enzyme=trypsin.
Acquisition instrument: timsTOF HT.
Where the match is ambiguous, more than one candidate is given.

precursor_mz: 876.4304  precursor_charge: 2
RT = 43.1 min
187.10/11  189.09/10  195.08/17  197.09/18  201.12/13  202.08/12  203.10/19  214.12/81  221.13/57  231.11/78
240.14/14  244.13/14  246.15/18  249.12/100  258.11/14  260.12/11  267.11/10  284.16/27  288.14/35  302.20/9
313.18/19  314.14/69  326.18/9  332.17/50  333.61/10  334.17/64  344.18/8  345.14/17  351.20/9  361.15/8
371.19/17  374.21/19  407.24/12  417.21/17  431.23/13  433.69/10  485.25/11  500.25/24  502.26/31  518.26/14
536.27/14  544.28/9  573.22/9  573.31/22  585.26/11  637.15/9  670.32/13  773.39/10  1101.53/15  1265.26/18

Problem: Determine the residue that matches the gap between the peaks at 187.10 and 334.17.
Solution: Subtraction gives 147.07, which matches the residue mass of phenylalanine (F) (147.07).

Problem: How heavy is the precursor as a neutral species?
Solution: 1750.846 Da, found by subtracting 1.00728 from the m/z and multiplying the difference by 2.

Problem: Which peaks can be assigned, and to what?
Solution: 187.10 b2; 246.15 y2; 334.17 b3; 374.21 y3; 417.21 b4-H2O; 485.25 y4-NH3; 502.26 y4; 518.26 b5-H2O; 536.27 b5; 573.31 y5; 773.39 y7

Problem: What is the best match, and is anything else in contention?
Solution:
1) SVFTTVQESEAAQQAR (confident)

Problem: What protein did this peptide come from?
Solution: Apolipoprotein C-III (A0A8B9IMQ2, Anser cygnoides), residues 71 to 86.

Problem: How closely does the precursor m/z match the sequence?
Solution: The m/z should be 876.4316 in theory, so the error is -1.3 ppm.

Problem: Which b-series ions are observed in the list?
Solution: b2, b3 and b5.